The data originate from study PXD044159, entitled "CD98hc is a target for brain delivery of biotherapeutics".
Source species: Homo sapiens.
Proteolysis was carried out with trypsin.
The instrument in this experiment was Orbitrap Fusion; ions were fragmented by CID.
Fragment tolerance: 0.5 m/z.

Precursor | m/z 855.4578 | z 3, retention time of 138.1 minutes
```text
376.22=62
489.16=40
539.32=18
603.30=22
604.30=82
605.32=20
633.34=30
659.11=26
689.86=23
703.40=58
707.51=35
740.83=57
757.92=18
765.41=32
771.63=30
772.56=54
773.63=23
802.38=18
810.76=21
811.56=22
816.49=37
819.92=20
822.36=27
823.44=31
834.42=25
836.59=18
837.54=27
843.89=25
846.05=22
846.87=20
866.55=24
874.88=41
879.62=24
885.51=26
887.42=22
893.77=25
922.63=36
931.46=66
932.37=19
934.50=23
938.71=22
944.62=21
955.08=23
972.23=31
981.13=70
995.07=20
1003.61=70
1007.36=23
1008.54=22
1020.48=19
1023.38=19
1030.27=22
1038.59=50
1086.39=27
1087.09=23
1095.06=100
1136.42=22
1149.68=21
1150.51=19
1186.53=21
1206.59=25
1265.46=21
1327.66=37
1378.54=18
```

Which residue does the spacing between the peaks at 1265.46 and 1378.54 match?
Delta = 113.08; match: leucine or isoleucine (L/I) (residue mass 113.08).

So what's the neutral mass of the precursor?
Result 2563.352 Da; calc: (m/z − 1.00728) × 3.

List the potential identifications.
NGGHETDAQILELNQQLVDLK[+229.1629]
Probability: 0.99
Alternative assignments: -

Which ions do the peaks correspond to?
1095.06,b20^2
604.30,y3
981.13,b18^2
931.46,b17^2
376.22,y1
703.40,y4
1038.59,b19^2
874.88,b16^2
489.16,y2
816.49,y5
922.63,b17-H2O^2
771.63,y11^2
633.34,b12^2
689.86,b13^2
1136.42,b11
810.76,b15^2
944.62,y6
1186.53,y8
1265.46,b12
605.32,y3 M+1
1023.38,b10
1378.54,b13

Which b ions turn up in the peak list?
b10, b11, b12, b13, b15, b16, b17, b18, b19 and b20.